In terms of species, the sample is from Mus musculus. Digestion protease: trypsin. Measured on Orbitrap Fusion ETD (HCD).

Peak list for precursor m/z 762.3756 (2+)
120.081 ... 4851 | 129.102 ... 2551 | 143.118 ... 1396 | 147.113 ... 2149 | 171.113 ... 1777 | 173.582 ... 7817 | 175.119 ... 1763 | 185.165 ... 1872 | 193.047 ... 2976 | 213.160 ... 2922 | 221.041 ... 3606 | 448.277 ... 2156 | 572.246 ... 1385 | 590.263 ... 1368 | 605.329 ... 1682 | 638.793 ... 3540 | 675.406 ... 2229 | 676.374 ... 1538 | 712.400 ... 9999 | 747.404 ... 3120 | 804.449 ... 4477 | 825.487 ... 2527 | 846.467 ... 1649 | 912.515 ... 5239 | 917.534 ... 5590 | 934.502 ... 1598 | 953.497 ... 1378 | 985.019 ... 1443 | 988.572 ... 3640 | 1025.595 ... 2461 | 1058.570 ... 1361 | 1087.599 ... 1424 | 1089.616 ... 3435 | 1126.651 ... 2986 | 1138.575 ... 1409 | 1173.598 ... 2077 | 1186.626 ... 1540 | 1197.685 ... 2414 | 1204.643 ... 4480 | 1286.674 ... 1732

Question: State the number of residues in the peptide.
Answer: Number of residues: 14.

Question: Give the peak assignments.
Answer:
147.113 y1+
448.277 y4+
675.406 y6+
804.449 y7+
917.534 y8+
988.572 y9+
1089.616 y10+
1204.643 y11+
221.041 b2+
129.102 y1-H2O+
1186.626 y11-H2O+
1286.674 y12-NH3+
193.047 a2+

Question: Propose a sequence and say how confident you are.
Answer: AC[+45.9877]VDTALENLSTLK (99%)

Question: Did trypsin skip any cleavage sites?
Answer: Zero missed sites.

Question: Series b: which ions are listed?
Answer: b2.

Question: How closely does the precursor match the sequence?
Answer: The error is -0.3 ppm relative to the theoretical m/z of 762.3758.

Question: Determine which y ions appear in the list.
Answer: y1, y4, y6, y7, y8, y9, y10 and y11.